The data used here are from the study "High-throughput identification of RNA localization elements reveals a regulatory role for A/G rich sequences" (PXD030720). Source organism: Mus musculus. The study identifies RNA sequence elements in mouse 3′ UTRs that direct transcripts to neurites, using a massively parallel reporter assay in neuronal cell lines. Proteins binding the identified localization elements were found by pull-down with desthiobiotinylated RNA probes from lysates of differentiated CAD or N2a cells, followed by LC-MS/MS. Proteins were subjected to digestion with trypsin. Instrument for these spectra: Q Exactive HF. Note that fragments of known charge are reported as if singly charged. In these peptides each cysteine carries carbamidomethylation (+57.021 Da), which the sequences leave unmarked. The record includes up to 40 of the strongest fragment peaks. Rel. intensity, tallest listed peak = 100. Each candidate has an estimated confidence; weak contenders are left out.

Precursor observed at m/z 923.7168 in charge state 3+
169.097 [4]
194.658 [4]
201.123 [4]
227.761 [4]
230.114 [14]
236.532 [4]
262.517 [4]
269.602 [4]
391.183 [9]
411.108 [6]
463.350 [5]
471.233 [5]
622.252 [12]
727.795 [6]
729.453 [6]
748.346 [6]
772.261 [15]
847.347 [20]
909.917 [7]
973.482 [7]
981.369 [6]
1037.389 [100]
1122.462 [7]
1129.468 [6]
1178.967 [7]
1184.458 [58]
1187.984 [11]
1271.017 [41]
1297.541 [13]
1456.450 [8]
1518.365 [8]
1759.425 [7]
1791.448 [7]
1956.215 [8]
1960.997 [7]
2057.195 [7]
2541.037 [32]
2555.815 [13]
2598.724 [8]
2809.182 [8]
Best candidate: GATPAEDDEDKDIDLFGSDEEEEDK [fairly high, 90%]
Explained intensity: 45%
Taxon: Mus musculus
Observed mass: 2768.129 Da
Residues the ladder does not order: G1-T3, P4-K11, D12-D14, G17-E22, E23-K25
Peak annotations:
internal PA: 169.10
b3: 230.11
y3: 391.18
b14-18^2: 727.80
y22^3: 847.35
y9: 1037.39
b11: 1129.47
y10: 1184.46
y11: 1297.54